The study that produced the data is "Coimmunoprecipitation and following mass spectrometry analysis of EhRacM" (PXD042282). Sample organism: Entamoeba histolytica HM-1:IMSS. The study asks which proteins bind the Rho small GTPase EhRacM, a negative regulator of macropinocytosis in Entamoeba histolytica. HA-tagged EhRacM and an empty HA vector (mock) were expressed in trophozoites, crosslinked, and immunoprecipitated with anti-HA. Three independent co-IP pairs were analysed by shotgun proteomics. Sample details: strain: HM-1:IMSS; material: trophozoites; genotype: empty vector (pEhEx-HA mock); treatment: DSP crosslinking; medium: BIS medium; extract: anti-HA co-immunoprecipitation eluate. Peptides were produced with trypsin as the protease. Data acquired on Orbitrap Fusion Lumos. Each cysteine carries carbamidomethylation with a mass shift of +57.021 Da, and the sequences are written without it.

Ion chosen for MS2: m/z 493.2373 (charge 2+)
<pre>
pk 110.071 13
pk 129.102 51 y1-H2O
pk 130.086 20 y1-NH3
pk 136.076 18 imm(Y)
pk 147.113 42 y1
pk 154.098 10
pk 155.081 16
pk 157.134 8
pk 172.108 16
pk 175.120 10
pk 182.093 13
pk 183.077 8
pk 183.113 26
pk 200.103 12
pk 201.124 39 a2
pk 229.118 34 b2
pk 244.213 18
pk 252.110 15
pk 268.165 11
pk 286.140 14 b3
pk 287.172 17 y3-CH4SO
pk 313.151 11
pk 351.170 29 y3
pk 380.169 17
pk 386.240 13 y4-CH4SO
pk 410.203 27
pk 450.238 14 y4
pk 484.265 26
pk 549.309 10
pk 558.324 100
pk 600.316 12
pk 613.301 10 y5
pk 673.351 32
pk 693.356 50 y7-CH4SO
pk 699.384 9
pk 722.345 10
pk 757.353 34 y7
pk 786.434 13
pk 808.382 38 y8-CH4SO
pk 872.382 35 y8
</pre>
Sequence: LDGSYVGM[+15.9949]K (confidence 99%)
Precursor error: +1.4 ppm | Share of listed intensity explained: 51% | Bond coverage: 7 of 8 | Source protein: Importin alpha re-exporter, putative (EHI_111750, C4M573) | Species: Entamoeba histolytica | Neutral mass: 984.460 Da | Stretches of unproven order: G7-M8